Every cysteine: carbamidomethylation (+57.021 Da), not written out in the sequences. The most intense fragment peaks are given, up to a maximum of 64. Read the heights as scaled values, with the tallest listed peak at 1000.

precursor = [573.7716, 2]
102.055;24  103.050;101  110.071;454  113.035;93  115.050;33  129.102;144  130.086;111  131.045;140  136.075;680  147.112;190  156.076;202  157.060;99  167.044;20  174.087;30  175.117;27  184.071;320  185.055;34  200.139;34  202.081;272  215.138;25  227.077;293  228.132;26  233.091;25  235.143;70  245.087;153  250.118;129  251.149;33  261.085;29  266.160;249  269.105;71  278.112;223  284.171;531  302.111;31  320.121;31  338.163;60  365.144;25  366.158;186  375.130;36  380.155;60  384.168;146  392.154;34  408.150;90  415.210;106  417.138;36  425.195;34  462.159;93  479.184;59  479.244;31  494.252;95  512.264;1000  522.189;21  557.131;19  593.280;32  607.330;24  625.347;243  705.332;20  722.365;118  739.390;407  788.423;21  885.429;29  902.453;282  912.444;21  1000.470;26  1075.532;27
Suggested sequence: [Carbamyl]-SNYNLPMHK - 90%
Formula: C49H75N15O15S
Theoretical neutral mass: 1145.5288 Da
Precursor mass error: -0.1 ppm
From protein: Large ribosomal subunit protein uL4 (RPL4, P36578)
Residues: 275-283
Neutral mass: 1145.529 Da
Fragment annotation:
  147.112 y1 +K
  284.171 y2 +H
  415.210 y3 +M
  512.264 y4 +P
  625.347 y5 +L
  739.390 y6 +N
  902.453 y7 +Y
  131.045 b1 +[Carbamyl]-S
  245.087 b2 +N
  408.150 b3 +Y
  522.189 b4 +N
  129.102 y1-H2O
  130.086 y1-NH3
  266.160 y2-H2O
  494.252 y4-H2O
  722.365 y6-NH3
  885.429 y7-NH3
  227.077 b2-H2O
  103.050 a1
  380.155 a3
  200.139 internal NL-CO
  228.132 internal NL
  250.118 internal NY-CO
  269.105 internal MH
  278.112 internal NY
  366.158 internal PMH
  392.154 internal NYN
  479.244 internal LPMH
  110.071 immonium H
  136.075 immonium Y

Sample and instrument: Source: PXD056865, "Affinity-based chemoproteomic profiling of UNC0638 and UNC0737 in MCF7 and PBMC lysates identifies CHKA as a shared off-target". The biological source of the sample is Homo sapiens. Protease: trypsin. Instrument used: Q Exactive. These are deconvoluted peaks, so an ion of higher charge, the precursor included, can appear at its 1+ m/z.